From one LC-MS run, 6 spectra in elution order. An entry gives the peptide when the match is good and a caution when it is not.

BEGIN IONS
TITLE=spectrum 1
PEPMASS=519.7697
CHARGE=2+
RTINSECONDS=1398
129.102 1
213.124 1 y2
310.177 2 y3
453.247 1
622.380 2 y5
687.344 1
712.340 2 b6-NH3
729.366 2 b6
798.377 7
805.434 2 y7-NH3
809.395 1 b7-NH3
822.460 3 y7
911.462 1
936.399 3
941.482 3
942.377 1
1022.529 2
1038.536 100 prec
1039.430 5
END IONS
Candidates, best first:
#1 SEAERRPPP, probability 0.90
Source protein: Transcription factor 7-like 2 (TCF7L2, Q9NQB0)
Protein positions: 62-70
Species: Homo sapiens
Neutral mass: 1037.525 Da

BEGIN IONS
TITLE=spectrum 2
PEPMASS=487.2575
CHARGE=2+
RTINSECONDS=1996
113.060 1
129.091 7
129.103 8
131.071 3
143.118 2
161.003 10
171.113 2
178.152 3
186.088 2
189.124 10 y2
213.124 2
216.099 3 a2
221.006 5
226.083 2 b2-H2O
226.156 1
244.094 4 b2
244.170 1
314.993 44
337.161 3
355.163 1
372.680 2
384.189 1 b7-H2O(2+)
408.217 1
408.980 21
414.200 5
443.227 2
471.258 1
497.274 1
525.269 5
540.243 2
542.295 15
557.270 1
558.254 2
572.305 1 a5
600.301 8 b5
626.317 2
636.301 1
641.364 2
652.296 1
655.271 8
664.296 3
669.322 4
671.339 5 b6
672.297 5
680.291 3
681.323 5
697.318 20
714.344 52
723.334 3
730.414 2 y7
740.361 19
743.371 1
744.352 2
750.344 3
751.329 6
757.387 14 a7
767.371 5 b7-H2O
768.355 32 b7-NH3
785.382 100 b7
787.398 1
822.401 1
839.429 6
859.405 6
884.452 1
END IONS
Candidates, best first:
#1 ENSLRANLG, probability 0.65
Neutral mass: 972.500 Da

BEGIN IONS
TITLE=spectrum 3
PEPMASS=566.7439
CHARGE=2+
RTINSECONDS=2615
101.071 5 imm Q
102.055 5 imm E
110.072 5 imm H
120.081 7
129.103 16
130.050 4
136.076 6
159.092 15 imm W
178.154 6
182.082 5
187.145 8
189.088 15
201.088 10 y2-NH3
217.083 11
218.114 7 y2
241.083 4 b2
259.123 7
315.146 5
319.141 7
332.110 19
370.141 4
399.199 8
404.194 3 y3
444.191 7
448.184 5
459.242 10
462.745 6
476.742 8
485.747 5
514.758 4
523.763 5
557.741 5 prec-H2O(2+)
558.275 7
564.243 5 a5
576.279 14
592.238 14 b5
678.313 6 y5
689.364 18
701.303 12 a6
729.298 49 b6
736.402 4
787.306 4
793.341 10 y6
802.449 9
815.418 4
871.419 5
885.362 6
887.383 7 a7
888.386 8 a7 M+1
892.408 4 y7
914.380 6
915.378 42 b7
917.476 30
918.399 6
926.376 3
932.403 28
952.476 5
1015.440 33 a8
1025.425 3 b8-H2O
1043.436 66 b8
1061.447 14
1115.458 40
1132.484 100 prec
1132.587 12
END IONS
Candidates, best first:
#1 [Gln->pyro-Glu]-QEVDHHWQA, probability 0.99
Source protein: MAP kinase-activated protein kinase 3 (MAPKAPK3, Q16644)
Protein positions: 83-91
Species: Homo sapiens
Neutral mass: 1131.473 Da
Further peaks fit a co-eluting peptide: SEDLLKEHY (2+), giving y1 182.082, b2 217.083, y2 319.141, b3 332.110, y3 448.184, b5 558.275, y4 576.279, y5 689.364, y6 802.449, b7 815.418, y7 917.476, b8 952.476

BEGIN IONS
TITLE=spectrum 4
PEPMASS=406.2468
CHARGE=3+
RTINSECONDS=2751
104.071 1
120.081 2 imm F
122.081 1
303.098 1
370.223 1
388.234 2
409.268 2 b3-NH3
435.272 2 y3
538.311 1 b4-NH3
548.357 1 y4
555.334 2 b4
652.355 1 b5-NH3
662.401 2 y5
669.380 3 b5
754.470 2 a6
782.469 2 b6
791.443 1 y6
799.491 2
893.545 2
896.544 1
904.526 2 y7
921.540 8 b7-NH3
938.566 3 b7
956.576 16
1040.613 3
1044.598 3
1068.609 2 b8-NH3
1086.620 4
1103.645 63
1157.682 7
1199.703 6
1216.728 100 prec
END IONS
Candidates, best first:
#1 RRLENIRFL, probability 0.90
Source protein: NEDD8 ultimate buster 1 (NUB1, Q9Y5A7)
Protein positions: 431-439
Species: Homo sapiens
Neutral mass: 1215.719 Da

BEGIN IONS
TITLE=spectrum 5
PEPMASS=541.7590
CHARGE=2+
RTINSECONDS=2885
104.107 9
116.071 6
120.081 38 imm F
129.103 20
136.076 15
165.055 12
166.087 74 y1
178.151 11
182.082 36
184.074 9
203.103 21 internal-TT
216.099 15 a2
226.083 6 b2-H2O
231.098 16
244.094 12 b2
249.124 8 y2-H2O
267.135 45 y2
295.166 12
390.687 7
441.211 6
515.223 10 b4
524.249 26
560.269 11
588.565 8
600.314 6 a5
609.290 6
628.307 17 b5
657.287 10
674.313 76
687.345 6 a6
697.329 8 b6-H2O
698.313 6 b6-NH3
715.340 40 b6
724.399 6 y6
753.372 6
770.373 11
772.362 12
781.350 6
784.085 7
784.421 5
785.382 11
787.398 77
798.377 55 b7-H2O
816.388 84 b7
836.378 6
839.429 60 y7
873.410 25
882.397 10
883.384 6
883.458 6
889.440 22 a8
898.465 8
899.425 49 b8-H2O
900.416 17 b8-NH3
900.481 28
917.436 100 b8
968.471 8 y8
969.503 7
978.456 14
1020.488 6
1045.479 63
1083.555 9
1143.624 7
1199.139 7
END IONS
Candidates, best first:
#1 NEDRISTTF, probability 0.99
Source protein: Serine/threonine-protein kinase PLK2 (PLK2, Q9NYY3)
Protein positions: 647-655
Species: Homo sapiens
Neutral mass: 1081.503 Da

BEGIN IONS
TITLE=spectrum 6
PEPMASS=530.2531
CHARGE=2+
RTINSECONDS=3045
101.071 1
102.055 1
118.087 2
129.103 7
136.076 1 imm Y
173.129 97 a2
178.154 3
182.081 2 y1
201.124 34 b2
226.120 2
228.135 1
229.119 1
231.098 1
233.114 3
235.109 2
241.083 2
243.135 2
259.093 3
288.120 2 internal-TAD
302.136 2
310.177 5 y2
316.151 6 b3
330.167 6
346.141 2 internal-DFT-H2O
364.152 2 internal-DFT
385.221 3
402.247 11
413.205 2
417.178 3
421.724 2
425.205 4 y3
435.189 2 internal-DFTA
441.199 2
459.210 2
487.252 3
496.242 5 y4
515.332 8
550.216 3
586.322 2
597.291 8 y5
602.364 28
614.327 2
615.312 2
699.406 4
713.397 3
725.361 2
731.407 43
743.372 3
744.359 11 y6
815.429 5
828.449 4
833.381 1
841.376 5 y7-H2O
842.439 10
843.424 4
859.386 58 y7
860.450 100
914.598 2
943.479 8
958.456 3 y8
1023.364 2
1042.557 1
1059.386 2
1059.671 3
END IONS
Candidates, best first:
#1 TVDFTADKY, probability 0.99
Source protein: U3 small nucleolar RNA-associated protein 15 homolog (UTP15, Q8TED0)
Protein positions: 127-135
Species: Homo sapiens
Neutral mass: 1058.492 Da
Further peaks fit a co-eluting peptide: SLEESIRQV (2+), giving y1 118.087, b3 330.167, y3 402.247, b4 459.210, y4 515.332, y5 602.364, y6 731.407, b7 815.429, y7 860.450

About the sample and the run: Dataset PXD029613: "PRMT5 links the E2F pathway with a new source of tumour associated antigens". The sample was obtained from Homo sapiens. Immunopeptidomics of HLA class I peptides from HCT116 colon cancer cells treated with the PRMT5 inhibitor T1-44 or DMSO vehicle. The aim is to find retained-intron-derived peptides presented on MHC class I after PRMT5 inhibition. No protease was used to prepare these peptides. The mass spectrometer was Orbitrap Fusion Lumos.